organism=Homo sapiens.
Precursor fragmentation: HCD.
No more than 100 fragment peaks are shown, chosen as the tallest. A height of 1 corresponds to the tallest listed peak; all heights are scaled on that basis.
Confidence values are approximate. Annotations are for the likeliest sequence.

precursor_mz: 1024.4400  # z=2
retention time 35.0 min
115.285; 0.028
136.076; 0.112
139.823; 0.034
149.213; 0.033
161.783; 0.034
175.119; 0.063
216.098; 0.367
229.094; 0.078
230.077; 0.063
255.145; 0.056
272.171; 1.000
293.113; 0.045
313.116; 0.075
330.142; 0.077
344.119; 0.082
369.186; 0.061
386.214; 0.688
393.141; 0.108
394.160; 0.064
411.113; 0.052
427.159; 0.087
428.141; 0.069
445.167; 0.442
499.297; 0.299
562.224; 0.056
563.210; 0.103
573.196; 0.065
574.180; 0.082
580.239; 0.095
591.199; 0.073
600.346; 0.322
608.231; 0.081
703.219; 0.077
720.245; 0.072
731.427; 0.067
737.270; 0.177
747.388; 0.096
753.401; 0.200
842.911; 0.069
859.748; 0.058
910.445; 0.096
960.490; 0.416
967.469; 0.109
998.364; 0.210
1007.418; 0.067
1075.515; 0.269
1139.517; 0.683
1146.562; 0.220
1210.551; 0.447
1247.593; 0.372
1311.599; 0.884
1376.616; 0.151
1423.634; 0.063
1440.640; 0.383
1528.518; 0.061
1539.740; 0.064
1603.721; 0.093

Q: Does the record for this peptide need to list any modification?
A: Yes, oxidation on M13.

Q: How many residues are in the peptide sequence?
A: It contains 18 residues.

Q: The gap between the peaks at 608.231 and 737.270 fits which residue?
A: Difference 129.039, in line with glutamate (E) (residue mass 129.043).

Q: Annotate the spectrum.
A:
| m/z | ion |
|---|---|
| 175.119 | y(1) |
| 272.171 | y(2) |
| 386.214 | y(3) |
| 499.297 | y(4) |
| 600.346 | y(5) |
| 747.388 | y(6) |
| 910.445 | y(7) |
| 967.469 | y(8) |
| 1139.517 | y(10) |
| 1210.551 | y(11) |
| 1311.599 | y(12) |
| 1440.640 | y(13) |
| 216.098 | b(2) |
| 330.142 | b(3) |
| 445.167 | b(4) |
| 608.231 | b(5) |
| 737.270 | b(6) |
| 255.145 | y(2)-17 |
| 369.186 | y(3)-17 |
| 960.490 | y(9)-64 |
| 1075.515 | y(10)-64 |
| 1247.593 | y(12)-64 |
| 313.116 | b(3)-17 |
| 427.159 | b(4)-18 |
| 428.141 | b(4)-17 |
| 591.199 | b(5)-17 |
| 720.245 | b(6)-17 |
| 580.239 | a(5) |
| 229.094 | int NN |
| 230.077 | int ND |
| 293.113 | int YE |
| 344.119 | int NND |
| 393.141 | int NDY |
| 394.160 | int YET |
| 136.076 | Imm-Y |

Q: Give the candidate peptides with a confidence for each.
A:
#1 TNNDYETADGGYM[Oxidation]TLNPR (confident, 99%)

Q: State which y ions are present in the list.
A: y1, y2, y3, y4, y5, y6, y7, y8, y10, y11, y12 and y13.

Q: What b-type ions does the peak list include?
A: b2, b3, b4, b5 and b6.

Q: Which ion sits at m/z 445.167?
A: The peak at m/z 445.167 is the ion b(4), which here means the first 4 residues (TNND), charge 1+.